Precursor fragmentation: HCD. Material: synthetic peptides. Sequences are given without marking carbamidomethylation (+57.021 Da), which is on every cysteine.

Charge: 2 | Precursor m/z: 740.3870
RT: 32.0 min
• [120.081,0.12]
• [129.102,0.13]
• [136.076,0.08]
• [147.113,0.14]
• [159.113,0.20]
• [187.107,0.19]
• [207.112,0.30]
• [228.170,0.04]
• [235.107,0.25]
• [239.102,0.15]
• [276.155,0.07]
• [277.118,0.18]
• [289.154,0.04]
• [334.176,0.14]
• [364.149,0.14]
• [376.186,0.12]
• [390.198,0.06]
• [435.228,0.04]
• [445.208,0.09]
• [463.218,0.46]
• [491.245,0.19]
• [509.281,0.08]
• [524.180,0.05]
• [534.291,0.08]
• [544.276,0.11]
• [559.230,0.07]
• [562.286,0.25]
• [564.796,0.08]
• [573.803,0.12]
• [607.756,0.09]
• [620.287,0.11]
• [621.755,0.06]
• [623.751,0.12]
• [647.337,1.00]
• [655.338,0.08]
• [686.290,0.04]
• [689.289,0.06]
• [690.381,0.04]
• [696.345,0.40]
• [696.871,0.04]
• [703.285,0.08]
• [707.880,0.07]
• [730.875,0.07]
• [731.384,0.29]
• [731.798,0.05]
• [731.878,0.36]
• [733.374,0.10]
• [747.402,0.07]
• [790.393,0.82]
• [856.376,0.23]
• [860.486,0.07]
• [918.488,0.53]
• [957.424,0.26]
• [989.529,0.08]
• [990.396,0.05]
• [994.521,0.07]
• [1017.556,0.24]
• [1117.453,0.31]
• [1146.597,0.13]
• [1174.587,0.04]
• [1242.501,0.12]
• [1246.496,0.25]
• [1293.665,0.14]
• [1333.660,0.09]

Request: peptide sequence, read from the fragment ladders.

The precursor ion at m/z 740.3870 carries charge 2+, so its neutral mass is 1478.759 Da.

Reading from the C-terminal end, the y series starts at water plus a proton (19.018):
y1 147.113: +128.095 = K
y2 276.155: +129.042 = E
y3 390.198: +114.043 = N
y4 491.245: +101.047 = T
y5 620.287: +129.042 = E
y6 733.374: +113.087 = L/I
y7 790.393: +57.019 = G
y8 918.488: +128.095 = K
y9 1017.556: +99.068 = V
y10 1146.597: +129.041 = E
y11 1293.665: +147.068 = F
Step from the final y ion to the whole peptide (MH+): 186.10 = a mass that would fit S + V

b ions: N-terminus first, starting mass one proton (1.007):
b2 187.107: +186.100 = a mass that would fit S + V
b3 334.176: +147.069 = F
b4 463.218: +129.042 = E
b5 562.286: +99.068 = V
b6 690.381: +128.095 = K
b7 747.402: +57.021 = G
b8 860.486: +113.084 = L/I
b9 989.529: +129.043 = E
b? 1333.660: +344.131 = a gap of unknown composition
Gap from the last b ion to MH+ - H2O: 128.10 = K

These singly charged ions give only part of the sequence: <186.100>FEVKGLETNEK. Each L may be isoleucine.

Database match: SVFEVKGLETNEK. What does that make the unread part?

186.100 Da is SV, whose residues add up to 186.100.
Calculated mass 1478.762 Da; observed 1478.759 Da.

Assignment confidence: 99%
Peak annotations: y1 147.113, y2 276.155, y3 390.198, y4 491.245, y5 620.287, y6 733.374, y7 790.393, y8 918.488, y9 1017.556, y9^2 509.281, y10 1146.597, y10^2 573.803, y11 1293.665, y11^2 647.337, y12^2 696.871, b2 187.107, b3 334.176, b4 463.218, b5 562.286, b6 690.381, b7 747.402, b8 860.486, b9 989.529, b12 1333.660, y1-18 129.102, y10-18^2 564.796, b4-18 445.208, b5-18 544.276, a2 159.113, a5 534.291, p-18^2 731.384, p-17^2 731.878, VK internal 228.170, FE internal 277.118, VFE internal 376.186, immonium F 120.081